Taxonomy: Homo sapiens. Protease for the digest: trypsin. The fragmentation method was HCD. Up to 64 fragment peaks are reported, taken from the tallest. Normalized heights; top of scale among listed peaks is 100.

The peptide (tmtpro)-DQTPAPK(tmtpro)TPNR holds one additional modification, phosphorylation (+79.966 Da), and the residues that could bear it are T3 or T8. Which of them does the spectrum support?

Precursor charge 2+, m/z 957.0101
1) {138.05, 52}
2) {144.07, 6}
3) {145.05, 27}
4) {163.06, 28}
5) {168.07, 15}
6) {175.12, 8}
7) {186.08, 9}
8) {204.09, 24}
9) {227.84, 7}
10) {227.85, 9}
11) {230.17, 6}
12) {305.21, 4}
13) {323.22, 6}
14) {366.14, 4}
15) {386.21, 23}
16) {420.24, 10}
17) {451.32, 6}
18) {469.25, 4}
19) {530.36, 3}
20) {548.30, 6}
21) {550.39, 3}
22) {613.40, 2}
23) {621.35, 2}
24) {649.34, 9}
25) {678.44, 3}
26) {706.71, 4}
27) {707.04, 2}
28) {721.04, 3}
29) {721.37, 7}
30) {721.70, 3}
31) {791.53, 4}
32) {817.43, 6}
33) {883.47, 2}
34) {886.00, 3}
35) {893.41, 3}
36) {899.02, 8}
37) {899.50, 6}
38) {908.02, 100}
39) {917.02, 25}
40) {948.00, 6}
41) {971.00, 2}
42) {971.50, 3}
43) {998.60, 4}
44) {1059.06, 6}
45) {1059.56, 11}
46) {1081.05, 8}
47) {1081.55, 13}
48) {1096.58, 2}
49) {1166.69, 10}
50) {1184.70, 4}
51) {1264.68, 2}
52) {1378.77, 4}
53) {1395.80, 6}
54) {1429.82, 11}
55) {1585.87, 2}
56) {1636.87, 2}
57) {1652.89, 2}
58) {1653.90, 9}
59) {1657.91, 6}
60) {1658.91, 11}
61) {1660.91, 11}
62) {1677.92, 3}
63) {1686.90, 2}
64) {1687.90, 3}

Putting the modification on T8 matches b_3 at 649.34, b_5 at 817.43 and y_8 at 1264.68; putting it on T3 does not. The answer is T8, corresponding to (tmtpro)-DQTPAPK(tmtpro)T(ph)PNR.

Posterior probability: 0.99
Explained peaks:
908.02,prec-H3PO4^2
386.21,y_3
1429.82,b_8-H3PO4
420.24,b_1
1166.69,y_8-H3PO4
649.34,b_3
175.12,y_1
548.30,b_2
1395.80,y_10-H3PO4
817.43,b_5
948.00,prec-H2O^2
469.25,y_4-H3PO4
998.60,y_6-H3PO4
305.21,tag ion
1264.68,y_8
1096.58,y_6
621.35,a_3